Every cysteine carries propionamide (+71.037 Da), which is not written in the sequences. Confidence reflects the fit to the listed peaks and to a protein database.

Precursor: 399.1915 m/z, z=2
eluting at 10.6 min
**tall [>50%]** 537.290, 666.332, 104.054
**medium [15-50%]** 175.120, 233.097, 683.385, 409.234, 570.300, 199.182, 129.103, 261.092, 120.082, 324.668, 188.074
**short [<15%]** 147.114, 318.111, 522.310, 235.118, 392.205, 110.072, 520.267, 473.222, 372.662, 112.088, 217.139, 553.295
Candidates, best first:
- MEGAPHR	98%
Formula: C32H52N12O10S
Calculated mass: 796.3650 Da
Precursor mass error: +4.3 ppm
Intensity explained: 66%
Bond coverage: 5 of 6
Cleavage: one end was not made by the enzyme
Residues whose order the peaks leave open: P5-H6
What each peak is: y5 = 537.290; y6 = 666.332; imm(M) = 104.054; y1 = 175.120; a2 = 233.097; y3 = 409.234; b2 = 261.092; y6-H2O²⁺ = 324.668; b3 = 318.111; PH internal = 235.118; y3-NH3 = 392.205; imm(H) = 110.072; y5-NH3 = 520.267; imm(R-NH3) = 112.088

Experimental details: Species of origin: Desulfofundulus sp. TPOSR. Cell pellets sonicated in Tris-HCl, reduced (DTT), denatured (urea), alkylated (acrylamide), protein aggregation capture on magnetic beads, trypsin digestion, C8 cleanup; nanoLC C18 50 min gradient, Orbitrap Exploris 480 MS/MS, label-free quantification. Experimental condition: strain: TPOSR (DSM 110707); genome: GCF_011393055.1; material: cells; treatment: lactate (20 mM) as electron donor; time: mid-exponential phase. Digestion protease: trypsin. Instrument: Orbitrap Exploris 480; fragmentation: HCD.